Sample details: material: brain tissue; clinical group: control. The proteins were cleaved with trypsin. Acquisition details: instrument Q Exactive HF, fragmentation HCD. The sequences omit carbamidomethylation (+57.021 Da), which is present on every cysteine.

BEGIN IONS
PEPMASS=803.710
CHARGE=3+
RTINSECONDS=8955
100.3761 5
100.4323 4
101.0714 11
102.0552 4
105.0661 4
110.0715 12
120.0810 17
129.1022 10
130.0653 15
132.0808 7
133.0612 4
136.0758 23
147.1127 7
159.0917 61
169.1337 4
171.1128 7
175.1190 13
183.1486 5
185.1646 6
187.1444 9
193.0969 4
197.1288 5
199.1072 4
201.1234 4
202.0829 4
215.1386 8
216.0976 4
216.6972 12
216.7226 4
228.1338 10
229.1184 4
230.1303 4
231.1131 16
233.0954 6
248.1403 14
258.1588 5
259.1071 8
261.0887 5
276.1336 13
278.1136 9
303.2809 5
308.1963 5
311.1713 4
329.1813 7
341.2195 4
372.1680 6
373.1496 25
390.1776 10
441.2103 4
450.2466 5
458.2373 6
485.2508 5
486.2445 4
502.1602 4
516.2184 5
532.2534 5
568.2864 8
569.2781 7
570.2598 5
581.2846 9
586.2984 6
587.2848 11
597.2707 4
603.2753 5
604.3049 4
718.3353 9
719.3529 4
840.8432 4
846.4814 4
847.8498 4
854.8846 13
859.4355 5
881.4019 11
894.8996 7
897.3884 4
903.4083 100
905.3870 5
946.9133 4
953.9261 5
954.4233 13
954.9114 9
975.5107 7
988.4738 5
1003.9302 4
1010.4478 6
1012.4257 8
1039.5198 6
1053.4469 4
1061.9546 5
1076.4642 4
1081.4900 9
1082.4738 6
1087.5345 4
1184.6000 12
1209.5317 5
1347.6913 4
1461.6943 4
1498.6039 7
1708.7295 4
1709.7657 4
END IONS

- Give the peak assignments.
  101.0714 [a1], 102.0552 [imm E], 110.0715 [imm H], 120.0810 [imm F], 136.0758 [imm Y], 171.1128 [internal TP-CO], 175.1190 [y1], 187.1444 [internal LT-CO], 197.1288 [internal LT-H2O], 199.1072 [internal TP], 215.1386 [internal LT], 228.1338 [internal NL], 248.1403 [a2], 259.1071 [b2-NH3], 276.1336 [b2], 308.1963 [internal PPI], 311.1713 [internal NLT-H2O], 329.1813 [internal NLT], 372.1680 [b3-H2O], 373.1496 [b3-NH3], 390.1776 [b3], 441.2103 [y6++], 450.2466 [y3], 485.2508 [b4-H2O], 581.2846 [y4], 586.2984 [b5-H2O], 587.2848 [b5-NH3], 597.2707 [internal PPICE], 604.3049 [b5], 718.3353 [y5], 854.8846 [y13++], 881.4019 [y6], 894.8996 [y14-NH3++], 903.4083 [y14++], 953.9261 [y15++], 1010.4478 [y7], 1081.4900 [y8], 1209.5317 [y9], 1498.6039 [y11], 1708.7295 [y13]

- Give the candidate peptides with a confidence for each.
  QFNLTPPICEQAEYHMFQR [very strong]